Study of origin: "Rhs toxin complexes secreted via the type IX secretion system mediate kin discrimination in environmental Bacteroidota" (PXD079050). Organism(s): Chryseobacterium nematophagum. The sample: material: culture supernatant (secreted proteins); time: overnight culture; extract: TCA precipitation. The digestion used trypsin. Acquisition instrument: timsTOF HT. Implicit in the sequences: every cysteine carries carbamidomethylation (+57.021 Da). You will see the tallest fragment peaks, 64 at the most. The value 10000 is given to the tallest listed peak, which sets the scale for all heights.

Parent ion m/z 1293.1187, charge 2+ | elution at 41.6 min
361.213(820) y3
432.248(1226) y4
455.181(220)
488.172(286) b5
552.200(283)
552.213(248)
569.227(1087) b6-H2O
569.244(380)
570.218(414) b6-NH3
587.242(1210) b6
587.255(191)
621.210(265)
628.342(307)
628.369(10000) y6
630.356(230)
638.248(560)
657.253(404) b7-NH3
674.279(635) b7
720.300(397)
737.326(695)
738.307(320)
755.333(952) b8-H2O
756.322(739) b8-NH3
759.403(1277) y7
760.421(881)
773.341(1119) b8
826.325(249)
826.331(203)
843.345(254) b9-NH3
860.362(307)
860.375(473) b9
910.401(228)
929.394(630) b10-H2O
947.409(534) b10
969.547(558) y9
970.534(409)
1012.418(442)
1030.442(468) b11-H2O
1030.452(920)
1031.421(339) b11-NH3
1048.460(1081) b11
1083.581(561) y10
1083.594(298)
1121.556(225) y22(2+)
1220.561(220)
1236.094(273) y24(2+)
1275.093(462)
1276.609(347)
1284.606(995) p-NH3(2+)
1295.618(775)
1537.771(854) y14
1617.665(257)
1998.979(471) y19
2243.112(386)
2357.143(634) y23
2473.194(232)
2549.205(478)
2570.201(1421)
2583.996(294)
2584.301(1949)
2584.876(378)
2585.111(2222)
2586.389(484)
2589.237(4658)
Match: NNDGSVSVSSTPNQDNPLMPVADVK, secure
Molecular formula: C106H173N31O42S; Calculated monoisotopic mass: 2584.2075 Da; Precursor error: +5.9 ppm; Matched intensity: 56%; Bond coverage: 16 of 24; Measured neutral mass: 2584.223 Da